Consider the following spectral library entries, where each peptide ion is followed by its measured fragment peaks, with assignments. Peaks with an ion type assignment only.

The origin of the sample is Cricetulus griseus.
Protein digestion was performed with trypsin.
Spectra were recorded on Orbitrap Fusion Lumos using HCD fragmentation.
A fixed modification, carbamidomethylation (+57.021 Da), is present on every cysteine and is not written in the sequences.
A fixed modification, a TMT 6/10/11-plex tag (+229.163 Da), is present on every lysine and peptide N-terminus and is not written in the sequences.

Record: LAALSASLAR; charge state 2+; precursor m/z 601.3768
158.092 12 y1-NH3
175.119 53 y1
229.129 13 y2-NH3
230.170 100 tag ion
246.156 5 y2
272.160 4 int ALS
315.259 29 a1
342.214 6 y3-NH3
343.255 33 b1
386.297 5 a2
414.291 30 b2
446.272 4 y4
457.333 4 a3
485.329 32 b3
517.310 6 y5
570.418 4 a4
592.372 9 precursor-H2O++
598.412 34 b4
604.341 12 y6
667.434 15 b5-H2O
685.444 26 b5
717.425 13 y7
738.471 10 b6-H2O
756.481 21 b6
788.462 25 y8
815.518 6 a7
825.503 28 b7-H2O
841.488 4 y9-H2O
843.513 48 b7
859.499 67 y9
938.587 10 b8-H2O
956.597 6 b8
Confidence in the match: near certain

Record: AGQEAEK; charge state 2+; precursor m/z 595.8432
230.170 100 tag ion
273.213 11 a1
301.208 15 b1
358.230 9 b2
376.277 31 y1
458.293 9 a3
486.288 10 b3
505.320 12 y2
576.358 17 y3
615.332 23 b4
658.375 6 a5
686.370 16 b5
705.401 11 y4
787.418 6 a6
815.413 16 b6
890.483 22 y6
Confidence in the match: near certain

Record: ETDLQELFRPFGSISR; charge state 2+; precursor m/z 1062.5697
120.081 16 immonium F
158.092 4 y1-NH3
175.119 19 y1
230.170 100 tag ion
331.218 8 a1
359.213 11 b1
575.288 14 b3
763.410 7 y7
816.430 4 b5
945.474 5 b6
1058.555 3 b7
Confidence in the match: near certain

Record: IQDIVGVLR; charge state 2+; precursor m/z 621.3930
158.092 8 y1-NH3
175.119 47 y1
230.170 100 tag ion
244.093 5 int QD
270.182 4 int IVG
271.177 15 y2-NH3
288.203 5 y2
315.260 23 a1
343.255 23 b1
357.178 7 int QDI
427.267 4 y4-NH3
444.293 8 y4
471.313 13 b2
543.363 7 y5
586.340 79 b3
612.386 4 precursor-H2O++
656.446 65 y6
671.429 4 a4
699.424 41 b4
771.472 12 y7
798.492 20 b5
855.514 72 b6
881.521 4 y8-H2O
882.504 6 y8-NH3
899.531 36 y8
926.588 9 a7
954.582 26 b7
Confidence in the match: near certain

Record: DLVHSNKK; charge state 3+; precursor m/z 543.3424
230.170 100 tag ion
345.198 25 b1
376.276 33 y1
430.286 6 a2
458.281 26 b2
467.808 16 y4++
527.331 4 y5-H2O++
529.356 6 a3
536.338 27 y5++
537.671 6 precursor-NH3+++
557.351 25 b3
585.872 10 y6++
626.874 5 b7++
642.414 9 y7++
666.415 5 a4
694.410 11 b4
934.608 10 y4
1071.669 6 y5
Confidence in the match: near certain